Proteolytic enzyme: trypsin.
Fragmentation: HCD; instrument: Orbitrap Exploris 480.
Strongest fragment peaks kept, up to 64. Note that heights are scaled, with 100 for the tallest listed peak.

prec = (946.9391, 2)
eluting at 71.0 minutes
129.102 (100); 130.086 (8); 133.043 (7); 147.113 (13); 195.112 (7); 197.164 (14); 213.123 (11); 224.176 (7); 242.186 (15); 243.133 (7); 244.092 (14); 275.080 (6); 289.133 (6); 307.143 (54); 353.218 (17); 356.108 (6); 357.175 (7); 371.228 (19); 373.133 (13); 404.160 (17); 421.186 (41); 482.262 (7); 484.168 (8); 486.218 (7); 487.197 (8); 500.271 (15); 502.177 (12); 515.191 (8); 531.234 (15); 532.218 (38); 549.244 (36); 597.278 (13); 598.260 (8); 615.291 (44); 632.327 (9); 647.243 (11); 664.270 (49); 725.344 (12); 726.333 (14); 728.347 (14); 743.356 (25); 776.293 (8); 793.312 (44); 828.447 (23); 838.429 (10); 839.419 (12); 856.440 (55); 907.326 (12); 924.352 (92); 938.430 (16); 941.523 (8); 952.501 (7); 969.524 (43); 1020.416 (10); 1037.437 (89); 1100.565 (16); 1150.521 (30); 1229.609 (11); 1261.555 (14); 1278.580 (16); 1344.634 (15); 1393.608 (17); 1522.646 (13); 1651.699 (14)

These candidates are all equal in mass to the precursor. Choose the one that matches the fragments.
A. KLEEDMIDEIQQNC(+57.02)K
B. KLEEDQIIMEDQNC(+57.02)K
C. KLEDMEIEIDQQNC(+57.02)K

Selected: B, KLEEDQIIMEDQNC(+57.02)K.

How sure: 0.99
Assignments:
- 129.102: y1-H2O
- 924.352: y7
- 1037.437: y8
- 856.440: b7
- 307.143: y2
- 664.270: y5
- 793.312: y6
- 969.524: b8
- 421.186: y3
- 532.218: y4-NH3
- 549.244: y4
- 1150.521: y9
- 743.356: b6
- 828.447: a7
- 371.228: b3
- 1393.608: y11
- 404.160: y3-NH3
- 353.218: b3-H2O
- 938.430: precursor-NH3^2
- 1278.580: y10
- 1100.565: b9
- 1344.634: b11
- 500.271: b4
- 242.186: b2
- 531.234: y4-H2O
- 1651.699: y13
- 726.333: b6-NH3
- 244.092: internal-DQ
- 1261.555: y10-NH3
- 147.113: y1
- 373.133: internal-EDQ
- 1522.646: y12
- 907.326: y7-NH3
- 839.419: b7-NH3
- 725.344: b6-H2O
- 502.177: internal-EEDQ
- 1229.609: b10
- 647.243: y5-NH3
- 1020.416: y8-NH3
- 838.429: b7-H2O
- 130.086: y1-NH3
- 776.293: y6-NH3
- 941.523: a8
- 224.176: b2-H2O
- 243.133: internal-LE
- 482.262: b4-H2O
- 357.175: internal-DQI
- 133.043: immonium C(cam)
- 952.501: b8-NH3
- 486.218: internal-EDQI
- 289.133: y2-H2O
- 275.080: internal-NC(+57.02)